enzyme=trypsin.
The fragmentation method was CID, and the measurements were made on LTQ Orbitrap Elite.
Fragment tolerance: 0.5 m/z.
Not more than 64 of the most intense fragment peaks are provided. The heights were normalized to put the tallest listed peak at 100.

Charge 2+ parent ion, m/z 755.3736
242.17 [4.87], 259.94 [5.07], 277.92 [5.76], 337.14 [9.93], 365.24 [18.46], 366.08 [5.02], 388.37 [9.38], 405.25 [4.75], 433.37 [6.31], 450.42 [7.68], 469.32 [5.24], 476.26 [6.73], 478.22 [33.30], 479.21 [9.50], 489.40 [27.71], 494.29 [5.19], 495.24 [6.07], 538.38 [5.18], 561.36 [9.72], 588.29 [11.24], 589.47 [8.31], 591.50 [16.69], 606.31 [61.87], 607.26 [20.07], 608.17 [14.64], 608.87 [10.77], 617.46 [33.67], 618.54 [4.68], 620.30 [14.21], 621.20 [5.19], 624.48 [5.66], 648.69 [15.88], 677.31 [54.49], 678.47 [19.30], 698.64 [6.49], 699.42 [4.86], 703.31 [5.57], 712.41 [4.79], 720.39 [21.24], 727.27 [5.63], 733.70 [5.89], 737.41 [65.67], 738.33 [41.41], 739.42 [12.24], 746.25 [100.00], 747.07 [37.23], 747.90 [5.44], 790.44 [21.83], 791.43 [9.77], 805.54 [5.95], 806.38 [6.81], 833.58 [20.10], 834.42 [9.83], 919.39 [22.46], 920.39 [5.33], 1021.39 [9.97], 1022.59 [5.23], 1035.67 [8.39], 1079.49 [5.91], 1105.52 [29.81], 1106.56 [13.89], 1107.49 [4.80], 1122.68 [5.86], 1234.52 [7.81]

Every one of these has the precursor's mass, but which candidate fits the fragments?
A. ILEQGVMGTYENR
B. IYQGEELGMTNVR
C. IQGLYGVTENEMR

Option B.

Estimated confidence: 0.99
Assignments: [(388.37, "y3"), (405.25, "b3"), (489.40, "y4"), (591.50, "b5"), (617.46, "y11^2+"), (620.30, "y5"), (621.20, "y5 isotope"), (677.31, "y6"), (678.47, "y6 isotope"), (703.31, "b6-17"), (720.39, "b6"), (746.25, "parent-18^2+"), (790.44, "y7"), (791.43, "y7 isotope"), (833.58, "b7"), (834.42, "b7 isotope"), (919.39, "y8"), (920.39, "y8 isotope"), (1021.39, "b9"), (1022.59, "b9 isotope"), (1105.52, "y10"), (1106.56, "y10 isotope"), (1122.68, "b10")]